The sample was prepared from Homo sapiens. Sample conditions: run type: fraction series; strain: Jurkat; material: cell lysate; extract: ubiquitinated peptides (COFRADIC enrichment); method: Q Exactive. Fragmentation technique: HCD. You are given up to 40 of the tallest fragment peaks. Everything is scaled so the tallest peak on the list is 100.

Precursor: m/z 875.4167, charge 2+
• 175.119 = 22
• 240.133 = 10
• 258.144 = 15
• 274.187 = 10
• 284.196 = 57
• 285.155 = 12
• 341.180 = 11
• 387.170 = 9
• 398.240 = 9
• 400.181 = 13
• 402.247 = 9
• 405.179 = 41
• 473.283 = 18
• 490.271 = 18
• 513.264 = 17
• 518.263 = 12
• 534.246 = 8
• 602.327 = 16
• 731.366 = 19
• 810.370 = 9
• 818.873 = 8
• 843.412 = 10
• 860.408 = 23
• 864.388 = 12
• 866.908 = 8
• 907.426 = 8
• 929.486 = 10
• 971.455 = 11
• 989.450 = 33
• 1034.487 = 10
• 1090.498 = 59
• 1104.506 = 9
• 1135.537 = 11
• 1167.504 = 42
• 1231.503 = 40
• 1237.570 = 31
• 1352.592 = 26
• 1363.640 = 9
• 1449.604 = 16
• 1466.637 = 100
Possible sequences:
1) (ac)-IKNDFTEEEEAQVR - 95%
PTMs: acetylation on the N-terminus | Intensity explained: 58% | Bond coverage: 12 of 13 | From protein: S-phase kinase-associated protein 1 (SKP1, P63208) | Protein's organism: Homo sapiens | Measured neutral mass: 1748.819 Da
Fragment ions:
- y1, 175.119
- y2, 274.187
- y3, 402.247
- y4, 473.283
- y5, 602.327
- y6, 731.366
- y7, 860.408
- y8, 989.450
- y9, 1090.498
- y10, 1237.570
- y11, 1352.592
- y12, 1466.637
- b2, 284.196
- b3, 398.240
- b4, 513.264
- y12-NH3, 1449.604
- precursor-NH3 2+, 866.908